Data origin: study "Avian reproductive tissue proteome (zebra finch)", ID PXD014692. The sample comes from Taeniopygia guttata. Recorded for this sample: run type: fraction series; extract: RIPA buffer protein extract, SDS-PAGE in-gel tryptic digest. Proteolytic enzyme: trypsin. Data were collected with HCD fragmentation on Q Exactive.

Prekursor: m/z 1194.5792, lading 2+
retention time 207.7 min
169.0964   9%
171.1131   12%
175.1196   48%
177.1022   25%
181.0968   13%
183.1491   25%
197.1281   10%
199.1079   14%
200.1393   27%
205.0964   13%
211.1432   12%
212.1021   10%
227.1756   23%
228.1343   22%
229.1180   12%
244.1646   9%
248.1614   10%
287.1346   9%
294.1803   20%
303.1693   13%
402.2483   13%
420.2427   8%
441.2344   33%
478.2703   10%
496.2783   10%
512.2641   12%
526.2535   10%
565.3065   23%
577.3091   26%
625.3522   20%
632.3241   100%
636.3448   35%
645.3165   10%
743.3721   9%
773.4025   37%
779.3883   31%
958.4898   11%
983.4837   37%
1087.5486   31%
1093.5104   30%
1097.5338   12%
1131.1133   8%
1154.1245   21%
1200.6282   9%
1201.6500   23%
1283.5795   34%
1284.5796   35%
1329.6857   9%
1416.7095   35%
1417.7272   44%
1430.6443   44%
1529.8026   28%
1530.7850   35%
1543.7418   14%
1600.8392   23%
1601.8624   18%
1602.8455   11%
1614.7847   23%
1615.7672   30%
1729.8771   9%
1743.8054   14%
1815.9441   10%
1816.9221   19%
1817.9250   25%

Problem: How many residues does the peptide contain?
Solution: Number of residues: 22.

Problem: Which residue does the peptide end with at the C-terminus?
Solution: Lysine (K).

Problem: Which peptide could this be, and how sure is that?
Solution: GFEPTLEALFGENGFFPDTATK (high, 99%)

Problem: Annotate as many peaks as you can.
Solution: 177.1022 -> a2 | 205.0964 -> b2 | 248.1614 -> y2 | 420.2427 -> y4 | 441.2344 -> internal EPTL | 625.3522 -> internal PTLEAL | 632.3241 -> y6 | 645.3165 -> b6 | 779.3883 -> y7 | 958.4898 -> b9 | 983.4837 -> y9 | 1087.5486 -> b10-H2O | 1097.5338 -> y10 | 1283.5795 -> y12 | 1284.5796 -> y12 isotope | 1430.6443 -> y13 | 1543.7418 -> y14 | 1614.7847 -> y15 | 1743.8054 -> y16

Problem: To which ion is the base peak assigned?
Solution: The m/z 632.3241 peak is y6, meaning the last 6 residues (PDTATK), charge 1+.

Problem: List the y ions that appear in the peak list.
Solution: y2, y4, y6, y7, y9, y10, y12, y13, y14, y15 and y16.

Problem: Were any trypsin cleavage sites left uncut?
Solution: Missed cleavages: none.

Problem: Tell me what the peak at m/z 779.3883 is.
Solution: m/z 779.3883 is identified as y7, representing the last 7 residues (FPDTATK), charge 1+.